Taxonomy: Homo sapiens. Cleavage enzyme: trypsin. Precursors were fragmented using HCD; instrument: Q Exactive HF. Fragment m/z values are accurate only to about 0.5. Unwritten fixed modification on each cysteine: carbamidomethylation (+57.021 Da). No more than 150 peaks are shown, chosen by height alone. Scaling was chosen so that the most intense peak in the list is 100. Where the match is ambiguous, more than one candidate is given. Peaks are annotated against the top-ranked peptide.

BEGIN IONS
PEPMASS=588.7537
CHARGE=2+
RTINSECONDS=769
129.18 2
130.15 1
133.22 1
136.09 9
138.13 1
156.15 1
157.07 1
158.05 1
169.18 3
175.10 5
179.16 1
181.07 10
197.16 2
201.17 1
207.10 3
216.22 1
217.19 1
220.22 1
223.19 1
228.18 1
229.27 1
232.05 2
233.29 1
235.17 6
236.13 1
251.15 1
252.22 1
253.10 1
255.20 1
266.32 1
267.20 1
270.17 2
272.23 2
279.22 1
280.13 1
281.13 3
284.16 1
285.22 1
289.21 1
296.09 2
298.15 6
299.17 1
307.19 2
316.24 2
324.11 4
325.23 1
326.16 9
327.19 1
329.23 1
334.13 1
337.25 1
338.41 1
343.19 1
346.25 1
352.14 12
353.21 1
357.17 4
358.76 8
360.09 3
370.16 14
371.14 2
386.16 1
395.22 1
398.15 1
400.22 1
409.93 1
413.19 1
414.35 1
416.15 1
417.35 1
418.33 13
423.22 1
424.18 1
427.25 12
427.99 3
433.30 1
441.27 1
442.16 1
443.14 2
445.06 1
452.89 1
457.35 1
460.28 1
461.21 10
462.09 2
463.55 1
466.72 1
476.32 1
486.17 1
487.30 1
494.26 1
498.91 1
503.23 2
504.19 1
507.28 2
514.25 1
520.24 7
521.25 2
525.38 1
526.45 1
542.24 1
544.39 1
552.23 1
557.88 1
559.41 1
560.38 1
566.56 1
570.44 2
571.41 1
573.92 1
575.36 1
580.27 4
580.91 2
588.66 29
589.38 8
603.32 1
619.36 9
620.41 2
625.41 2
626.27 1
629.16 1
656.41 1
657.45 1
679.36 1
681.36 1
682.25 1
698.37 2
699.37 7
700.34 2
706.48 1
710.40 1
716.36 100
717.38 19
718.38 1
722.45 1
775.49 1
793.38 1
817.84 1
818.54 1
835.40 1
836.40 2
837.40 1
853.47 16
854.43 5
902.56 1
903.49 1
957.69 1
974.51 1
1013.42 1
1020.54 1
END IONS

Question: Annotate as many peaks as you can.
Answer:
175.10 → y1 +R
360.09 → y3 +AN
520.24 → y4 +C
619.36 → y5 +V
716.36 → y6 +P
358.76 → y6++
853.47 → y7 +H
427.25 → y7++
507.28 → y8++ +C
324.11 → b2 +YC
461.21 → b3 +H
503.23 → y4-NH3
699.37 → y6-NH3
296.09 → a2
462.09 → b3 M+1
504.19 → y4-NH3 M+1
521.25 → y4 M+1
620.41 → y5 M+1
700.34 → y6-NH3 M+1
717.38 → y6 M+1
854.43 → y7 M+1

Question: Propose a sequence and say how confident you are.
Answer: YCHPVCANR [99%]

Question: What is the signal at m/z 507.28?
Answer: That peak, m/z 507.28, is y8++: the last 8 residues (CHPVCANR), charge 2+.

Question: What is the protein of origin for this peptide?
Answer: General transcription factor 3C polypeptide 5 (GTF3C5, Q9Y5Q8), residues 70 to 78.

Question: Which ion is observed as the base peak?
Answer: The peak at m/z 716.36 comes from y6, that is, the last 6 residues (PVCANR), charge 1+.

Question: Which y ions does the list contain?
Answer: y1, y3, y4, y5, y6, y7 and y8.